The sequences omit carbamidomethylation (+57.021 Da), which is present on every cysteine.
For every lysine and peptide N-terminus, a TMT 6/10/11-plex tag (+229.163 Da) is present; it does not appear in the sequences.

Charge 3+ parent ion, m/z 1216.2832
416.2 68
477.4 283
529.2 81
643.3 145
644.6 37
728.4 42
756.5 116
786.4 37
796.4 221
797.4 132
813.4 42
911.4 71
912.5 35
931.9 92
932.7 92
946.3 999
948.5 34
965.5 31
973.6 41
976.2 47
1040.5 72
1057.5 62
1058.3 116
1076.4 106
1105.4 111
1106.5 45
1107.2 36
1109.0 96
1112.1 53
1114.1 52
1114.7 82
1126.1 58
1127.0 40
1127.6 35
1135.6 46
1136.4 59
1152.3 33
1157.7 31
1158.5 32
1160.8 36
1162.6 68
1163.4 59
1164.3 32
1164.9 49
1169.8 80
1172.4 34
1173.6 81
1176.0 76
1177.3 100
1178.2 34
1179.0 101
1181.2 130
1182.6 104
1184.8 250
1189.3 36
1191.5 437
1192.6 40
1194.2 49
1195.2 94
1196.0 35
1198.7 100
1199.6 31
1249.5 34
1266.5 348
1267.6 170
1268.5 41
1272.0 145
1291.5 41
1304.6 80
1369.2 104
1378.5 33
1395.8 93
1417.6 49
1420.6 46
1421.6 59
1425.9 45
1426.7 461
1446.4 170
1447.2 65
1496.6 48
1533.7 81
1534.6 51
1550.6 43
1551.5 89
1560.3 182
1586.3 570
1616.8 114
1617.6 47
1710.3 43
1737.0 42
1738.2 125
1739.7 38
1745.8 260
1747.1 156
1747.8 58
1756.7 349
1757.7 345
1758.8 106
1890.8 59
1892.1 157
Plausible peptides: {"WINIGYEGEELKPYTEPEEDFGDTK": "almost certain, 99%"}
Elemental formula: C158[13C]12H251N32[15N]3O53
Calculated monoisotopic mass: 3645.8335 Da
Precursor mass error: -1.6 ppm
Share of listed intensity explained: 50%
Species: Mus musculus
Measured neutral mass: 3645.828 Da
Annotated peaks:
  477.4 y(2)
  796.4 y(5)
  911.4 y(6)
  1040.5 y(7)
  1266.5 y(9)
  1496.6 y(11)
  1756.7 y(13)
  1057.5 y(14)^2
  1114.1 y(15)^2
  1179.0 y(16)^2
  1272.0 y(18)^2
  1446.4 y(21)^2
  1616.8 y(24)^2
  416.2 b(1)
  529.2 b(2)
  643.3 b(3)
  756.5 b(4)
  813.4 b(5)
  1105.4 b(7)
  1162.6 b(8)
  1291.5 b(9)
  1420.6 b(10)
  1533.7 b(11)
  946.3 b(12)^2
  1076.4 b(14)^2
  1191.5 b(16)^2
  1369.2 b(19)^2
  1378.5 y(10)-17
  1182.6 b(16)-17^2 or b(16)-18^2
  797.4 y(5)+i
  912.5 y(6)+i
  1106.5 b(7)+i
  1163.4 b(8)+i
  1267.6 y(9)+i
  1534.6 b(11)+i
  1757.7 y(13)+i

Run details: Biological source: Mus musculus. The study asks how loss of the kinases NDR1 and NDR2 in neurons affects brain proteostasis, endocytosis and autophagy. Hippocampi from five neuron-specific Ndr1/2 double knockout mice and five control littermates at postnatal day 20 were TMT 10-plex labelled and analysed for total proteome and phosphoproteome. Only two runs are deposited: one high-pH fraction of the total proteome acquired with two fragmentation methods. Sample conditions: strain: C57BL/6J background; material: hippocampus; time: postnatal day 20; extract: total proteome (phospho-enrichment flow-through), high-pH reversed-phase fraction; tmt mix: 5 control and 5 Ndr1/2 double knockout hippocampi; fraction: high-pH fraction 4. Digestion: trypsin. Fragmentation by CID; spectra measured on Orbitrap Eclipse. Low-resolution MS/MS; allow 0.5 m/z on fragment masses.